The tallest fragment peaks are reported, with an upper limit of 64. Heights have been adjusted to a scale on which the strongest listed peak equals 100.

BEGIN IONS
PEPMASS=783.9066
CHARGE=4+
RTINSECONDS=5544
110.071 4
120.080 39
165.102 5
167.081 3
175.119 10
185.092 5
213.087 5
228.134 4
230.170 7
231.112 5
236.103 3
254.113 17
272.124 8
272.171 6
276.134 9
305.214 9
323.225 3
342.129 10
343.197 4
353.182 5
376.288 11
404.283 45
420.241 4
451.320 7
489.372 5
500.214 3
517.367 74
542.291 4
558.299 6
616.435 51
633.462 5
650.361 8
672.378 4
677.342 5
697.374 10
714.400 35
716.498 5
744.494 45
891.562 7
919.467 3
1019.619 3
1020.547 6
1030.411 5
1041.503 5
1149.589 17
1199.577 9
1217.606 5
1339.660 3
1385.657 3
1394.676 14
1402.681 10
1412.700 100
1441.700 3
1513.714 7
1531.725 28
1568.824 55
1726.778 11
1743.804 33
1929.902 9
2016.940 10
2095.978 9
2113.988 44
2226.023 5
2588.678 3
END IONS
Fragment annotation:
y1 +R	175.12
y2 +P	272.17
y6	714.40
y12	1402.68
y13 +E	1531.73
y15 +PD	1743.80
y17 +SV	1929.90
y18 +S	2016.94
y19 +P	2113.99
b1 +[+304.2071]-V	404.28
b2 +I	517.37
b3 +V	616.44
b4 +Q	744.49
b5 +F	891.56
b6 +Q	1019.62
y6-NH3	697.37
y9-NH3	1041.50
y11-NH3	1199.58
y12-NH3	1385.66
y13-H2O	1513.71
y15-NH3	1726.78
y19-H2O	2095.98
a1	376.29
a2	489.37
a4	716.50
internal PS-H2O	167.08
internal PS	185.09
internal PD	213.09
internal VQ	228.13
internal PSS-H2O	254.11
internal PSS	272.12
internal QF	276.13
internal PDE	342.13
Imm-F	120.08
cleaved tag	305.21
Possible peptides:
1. [+304.2071]-VIVQFQPSSVPDEWGTTQDGQTRPR: 99%
Theoretical neutral mass: 3131.5961 Da; Matched intensity: 66%; Cleavages seen: 14 of 24; Source protein: SEC23-interacting protein (Sec23ip, Q6NZC7); Species: Mus musculus; Precursor neutral mass: 3131.597 Da

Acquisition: This one is from Mus musculus. Recorded for this sample: material: chondrocytes; extract: total protein (unenriched); fraction: 08. Peptides were generated by digestion with trypsin. Instrument for these spectra: Orbitrap Fusion Lumos.